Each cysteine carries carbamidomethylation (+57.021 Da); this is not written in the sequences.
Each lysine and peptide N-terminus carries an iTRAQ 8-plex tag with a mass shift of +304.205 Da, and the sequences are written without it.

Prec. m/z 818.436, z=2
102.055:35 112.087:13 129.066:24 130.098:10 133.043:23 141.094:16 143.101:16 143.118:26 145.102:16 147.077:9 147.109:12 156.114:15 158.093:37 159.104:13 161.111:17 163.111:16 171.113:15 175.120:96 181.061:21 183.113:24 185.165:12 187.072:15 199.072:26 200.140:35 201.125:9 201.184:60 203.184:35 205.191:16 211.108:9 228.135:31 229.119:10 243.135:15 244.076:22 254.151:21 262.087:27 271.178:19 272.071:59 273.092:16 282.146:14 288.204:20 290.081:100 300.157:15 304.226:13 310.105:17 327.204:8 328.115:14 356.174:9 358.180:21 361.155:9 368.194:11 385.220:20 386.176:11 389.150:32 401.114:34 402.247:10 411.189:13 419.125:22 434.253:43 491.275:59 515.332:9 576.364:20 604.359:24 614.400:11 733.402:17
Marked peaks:
102.055,immonium E
112.087,immonium R-NH3
133.043,immonium C(cam)
158.093,y1-NH3
175.120,y1
271.178,y2-NH3
282.146,internal GIE-H2O
288.204,y2
300.157,internal GIE
327.204,internal VIN
385.220,y3-NH3
389.150,internal CEV
401.114,internal ECE-H2O
402.247,y3
419.125,internal ECE
434.253,b1
491.275,b2
515.332,y4
576.364,a3
604.359,b3
614.400,y5
733.402,b4
Candidate peptides:
  EGIECEVINLR, almost certain
Formula: C62[13C]7H118N19[15N]O23S
Monoisotopic mass: 1634.8605 Da
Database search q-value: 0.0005
Protein: Pyruvate dehydrogenase E1 component subunit beta, mitochondrial (Pdhb, P49432)
Residues: 259-269
Neutral mass: 1634.857 Da

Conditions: Organism of origin: Rattus rattus. Recorded for this sample: material: INS-1E insulinoma cells; strain: INS-1E. Cleavage enzyme: trypsin. Fragment spectra were generated by HCD and measured on LTQ Orbitrap Velos.